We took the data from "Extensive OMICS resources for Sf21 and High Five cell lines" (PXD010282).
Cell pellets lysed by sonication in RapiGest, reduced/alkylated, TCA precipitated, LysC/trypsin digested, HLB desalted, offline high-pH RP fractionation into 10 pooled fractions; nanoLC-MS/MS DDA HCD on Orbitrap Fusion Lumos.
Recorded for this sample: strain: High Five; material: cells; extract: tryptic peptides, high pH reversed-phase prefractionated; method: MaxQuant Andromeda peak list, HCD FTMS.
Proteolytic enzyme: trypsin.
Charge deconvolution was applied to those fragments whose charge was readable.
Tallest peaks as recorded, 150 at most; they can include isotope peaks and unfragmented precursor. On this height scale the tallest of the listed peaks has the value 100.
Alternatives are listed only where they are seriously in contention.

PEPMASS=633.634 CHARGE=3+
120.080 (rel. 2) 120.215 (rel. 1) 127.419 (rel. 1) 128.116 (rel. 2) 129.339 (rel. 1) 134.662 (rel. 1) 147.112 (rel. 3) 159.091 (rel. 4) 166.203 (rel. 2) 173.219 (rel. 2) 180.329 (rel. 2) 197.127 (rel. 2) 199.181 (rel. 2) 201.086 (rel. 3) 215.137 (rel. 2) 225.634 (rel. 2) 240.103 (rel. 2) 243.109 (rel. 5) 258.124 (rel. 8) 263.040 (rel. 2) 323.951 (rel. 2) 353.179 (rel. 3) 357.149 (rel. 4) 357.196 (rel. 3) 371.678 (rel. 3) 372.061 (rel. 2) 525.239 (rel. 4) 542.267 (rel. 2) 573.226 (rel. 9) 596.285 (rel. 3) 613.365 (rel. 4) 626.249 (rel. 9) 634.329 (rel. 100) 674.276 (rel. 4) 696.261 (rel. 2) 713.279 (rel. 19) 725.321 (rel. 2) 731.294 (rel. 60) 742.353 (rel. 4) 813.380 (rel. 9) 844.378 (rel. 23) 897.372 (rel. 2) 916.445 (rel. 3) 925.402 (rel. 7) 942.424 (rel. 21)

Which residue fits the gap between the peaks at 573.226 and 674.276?
The residue mass of threonine (T) is 101.048, which matches the gap of 101.050.

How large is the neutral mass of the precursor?
Applying (m/z − 1.00728) × 3 yields 1897.880 Da.

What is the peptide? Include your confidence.
1) WAVANAEAELLGTSENHS (confident, 99%)

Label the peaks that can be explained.
731.294 y7, 844.378 y8, 942.424 b9, 713.279 y7-H2O, 573.226 y5, 813.380 b8, 258.124 b2, 925.402 b9-NH3, 243.109 y2, 159.091 immonium W, 742.353 b7, 357.149 y3, 674.276 y6, 525.239 b5-NH3, 201.086 internal AE, 357.196 b3, 596.285 b6-NH3, 725.321 b7-NH3, 542.267 b5